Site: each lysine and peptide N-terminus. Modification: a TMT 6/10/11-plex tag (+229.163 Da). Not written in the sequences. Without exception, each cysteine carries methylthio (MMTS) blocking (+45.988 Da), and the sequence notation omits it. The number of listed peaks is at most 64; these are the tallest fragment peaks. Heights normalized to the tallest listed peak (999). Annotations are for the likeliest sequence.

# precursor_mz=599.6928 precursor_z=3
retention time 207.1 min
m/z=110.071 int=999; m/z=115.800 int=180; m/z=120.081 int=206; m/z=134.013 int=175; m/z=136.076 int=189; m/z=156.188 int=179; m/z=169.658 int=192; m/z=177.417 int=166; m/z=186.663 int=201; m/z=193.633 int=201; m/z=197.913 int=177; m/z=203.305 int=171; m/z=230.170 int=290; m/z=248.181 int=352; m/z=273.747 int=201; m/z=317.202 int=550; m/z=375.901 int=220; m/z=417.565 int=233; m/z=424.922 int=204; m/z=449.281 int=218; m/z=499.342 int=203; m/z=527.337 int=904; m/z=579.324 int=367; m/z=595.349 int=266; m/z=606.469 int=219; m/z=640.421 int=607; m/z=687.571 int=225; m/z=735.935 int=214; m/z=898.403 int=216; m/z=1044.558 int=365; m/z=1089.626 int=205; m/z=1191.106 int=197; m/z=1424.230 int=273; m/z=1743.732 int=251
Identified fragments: 579.324 y4; 1044.558 y9; 317.202 b1 +S; 527.337 b3 +PI; 640.421 b4 +L; 499.342 a3; 110.071 imm H; 136.076 imm Y; 230.170 intact tag
ID: SPILLGSLAHQIYR (confidence 90%)
Modifications: only the fixed ones
Elemental formula: C80[13C]4H138N21[15N]O21
Calculated mass: 1796.0511 Da
Matched intensity: 46%
Cleavages seen: 5 of 13
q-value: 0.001

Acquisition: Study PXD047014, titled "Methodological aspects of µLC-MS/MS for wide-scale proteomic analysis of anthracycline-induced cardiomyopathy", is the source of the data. Derived from Oryctolagus cuniculus. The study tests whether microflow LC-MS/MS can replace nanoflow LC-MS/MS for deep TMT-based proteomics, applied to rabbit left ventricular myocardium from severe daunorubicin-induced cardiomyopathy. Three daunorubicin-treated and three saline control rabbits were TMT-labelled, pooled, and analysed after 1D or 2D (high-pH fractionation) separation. Sample details: strain: New Zealand White; material: left ventricular myocardium; tmt channels: daunorubicin-treated and saline control, 3 animals each. Digest: trypsin. Acquisition details: instrument Q Exactive, fragmentation HCD.